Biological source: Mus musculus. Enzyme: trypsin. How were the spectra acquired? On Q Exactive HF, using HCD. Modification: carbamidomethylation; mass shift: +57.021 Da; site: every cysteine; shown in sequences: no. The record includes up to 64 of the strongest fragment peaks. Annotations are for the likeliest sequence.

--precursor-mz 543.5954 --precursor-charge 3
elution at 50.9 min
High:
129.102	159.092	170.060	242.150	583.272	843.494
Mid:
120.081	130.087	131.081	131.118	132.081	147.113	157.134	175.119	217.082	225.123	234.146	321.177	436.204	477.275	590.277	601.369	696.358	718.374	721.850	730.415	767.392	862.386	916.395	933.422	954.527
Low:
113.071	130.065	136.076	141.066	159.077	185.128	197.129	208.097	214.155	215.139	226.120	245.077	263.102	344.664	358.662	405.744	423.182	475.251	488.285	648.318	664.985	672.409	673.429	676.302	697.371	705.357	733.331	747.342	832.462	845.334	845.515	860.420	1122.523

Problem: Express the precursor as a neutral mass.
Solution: 1627.764 Da = 3 × (m/z − 1.00728).

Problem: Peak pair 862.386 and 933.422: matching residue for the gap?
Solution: Spacing 71.036 -> alanine (A), residue mass 71.037.

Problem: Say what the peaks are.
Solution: y1 (147.113), y2 (234.146), y3 (321.177), y4 (436.204), y5 (583.272), y6 (696.358), y7 (767.392), y11^2 (648.318), y12^2 (721.850), b6 (862.386), b7 (933.422), y1-H2O (129.102), y1-NH3 (130.087), b5-NH3^2 (358.662), b6-NH3^2 (423.182), b7-NH3 (916.395), imm. F (120.081), imm. W (159.092)

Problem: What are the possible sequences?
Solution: WFRNEEAIFDSSK
Conf.: secure, 99%